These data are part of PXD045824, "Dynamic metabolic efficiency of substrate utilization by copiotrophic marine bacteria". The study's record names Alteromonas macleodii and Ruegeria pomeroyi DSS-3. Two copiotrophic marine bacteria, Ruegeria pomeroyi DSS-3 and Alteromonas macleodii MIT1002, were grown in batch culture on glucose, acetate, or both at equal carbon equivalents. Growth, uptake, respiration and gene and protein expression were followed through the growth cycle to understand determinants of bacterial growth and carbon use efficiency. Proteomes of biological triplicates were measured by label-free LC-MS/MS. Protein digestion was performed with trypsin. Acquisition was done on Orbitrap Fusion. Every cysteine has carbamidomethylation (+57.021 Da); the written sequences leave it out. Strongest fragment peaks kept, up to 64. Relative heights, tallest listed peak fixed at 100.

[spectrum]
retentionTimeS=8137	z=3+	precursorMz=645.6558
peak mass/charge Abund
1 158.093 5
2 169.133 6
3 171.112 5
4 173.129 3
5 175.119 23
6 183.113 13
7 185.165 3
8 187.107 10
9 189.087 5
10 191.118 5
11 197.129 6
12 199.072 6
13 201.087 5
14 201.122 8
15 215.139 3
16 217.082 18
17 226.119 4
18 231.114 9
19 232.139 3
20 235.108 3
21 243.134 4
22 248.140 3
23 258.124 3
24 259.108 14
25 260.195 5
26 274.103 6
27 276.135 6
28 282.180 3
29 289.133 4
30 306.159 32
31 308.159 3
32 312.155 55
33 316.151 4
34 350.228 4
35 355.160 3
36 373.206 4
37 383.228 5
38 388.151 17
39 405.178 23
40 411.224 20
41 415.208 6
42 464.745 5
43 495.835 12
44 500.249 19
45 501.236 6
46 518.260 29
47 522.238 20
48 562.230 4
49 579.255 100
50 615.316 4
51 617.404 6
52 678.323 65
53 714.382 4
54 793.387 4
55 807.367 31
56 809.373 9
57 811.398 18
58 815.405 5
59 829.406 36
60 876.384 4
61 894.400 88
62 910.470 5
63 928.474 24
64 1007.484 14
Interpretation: QFELPVDVISEVGSEMR (0.99)
PTMs: none
Formula: C84H135N21O29S
Precursor error: +0.0 ppm
Source protein: Glutamine--fructose-6-phosphate aminotransferase [isomerizing] (glmS, Q5LL87)
Location: 316-332
Species: Ruegeria pomeroyi
Measured neutral mass: 1933.946 Da
Ion assignments:
158.093: y1-NH3
169.133: int(PV-CO)
173.129: int(IS-CO)
175.119: y1
183.113: int(IS-H2O)
189.087: int(SE-CO)
197.129: int(PV)
199.072: int(SE-H2O)
201.122: int(IS)
215.139: int(EL-CO)
217.082: int(SE)
243.134: int(EL)
248.140: a2
258.124: b2-H2O
259.108: b2-NH3
274.103: int(GSE)
276.135: b2
289.133: y2-NH3
306.159: y2
312.155: int(PVD)
316.151: int(SEV)
388.151: b3-NH3
405.178: b3
411.224: int(PVDV)
500.249: b4-H2O
501.236: b4-NH3
518.260: b4
522.238: y4
562.230: y5-NH3
579.255: y5
615.316: b5
678.323: y6
714.382: b6
807.367: y7
811.398: b7-H2O
829.406: b7
876.384: y8-H2O
894.400: y8
910.470: b8-H2O
928.474: b8
1007.484: y9